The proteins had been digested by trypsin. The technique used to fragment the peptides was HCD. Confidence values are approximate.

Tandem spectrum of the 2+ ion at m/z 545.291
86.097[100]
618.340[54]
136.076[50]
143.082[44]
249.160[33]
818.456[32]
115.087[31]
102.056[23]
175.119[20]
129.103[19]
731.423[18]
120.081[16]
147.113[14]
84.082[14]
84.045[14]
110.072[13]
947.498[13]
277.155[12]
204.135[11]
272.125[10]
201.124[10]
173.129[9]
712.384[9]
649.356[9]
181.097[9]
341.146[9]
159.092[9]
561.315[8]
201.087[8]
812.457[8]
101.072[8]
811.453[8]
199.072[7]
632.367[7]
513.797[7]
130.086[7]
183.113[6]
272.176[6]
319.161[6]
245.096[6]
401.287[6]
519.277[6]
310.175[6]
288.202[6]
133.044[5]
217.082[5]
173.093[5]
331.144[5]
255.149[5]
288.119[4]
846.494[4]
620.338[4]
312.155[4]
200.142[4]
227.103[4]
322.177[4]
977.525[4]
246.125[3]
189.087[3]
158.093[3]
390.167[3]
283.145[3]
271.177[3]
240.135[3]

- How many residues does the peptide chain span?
  Its length is 10 residues.

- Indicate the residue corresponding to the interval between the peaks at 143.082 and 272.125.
  The residue mass of glutamate (E) is 129.043, which matches the gap of 129.043.

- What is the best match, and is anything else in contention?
  AAESIGC(cam)ILR (prob. 99%)

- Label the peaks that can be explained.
  84.045 -> Imm-E-H2O | 86.097 -> Imm-L/I | 102.056 -> Imm-E | 115.087 -> a2 | 133.044 -> Imm-C(cam) | 143.082 -> b2 | 158.093 -> y1-NH3 | 173.093 -> internal AE-CO | 173.129 -> internal SI-CO | 175.119 -> y1 | 183.113 -> internal SI-H2O | 189.087 -> internal ES-CO | 199.072 -> internal ES-H2O | 201.087 -> internal AE | 201.124 -> internal SI | 217.082 -> internal ES | 271.177 -> y2-NH3 | 272.125 -> b3 | 288.119 -> internal AES | 288.202 -> y2 | 331.144 -> internal IGC(cam) | 341.146 -> b4-H2O | 401.287 -> y3 | 561.315 -> y4 | 618.340 -> y5 | 731.423 -> y6 | 818.456 -> y7 | 947.498 -> y8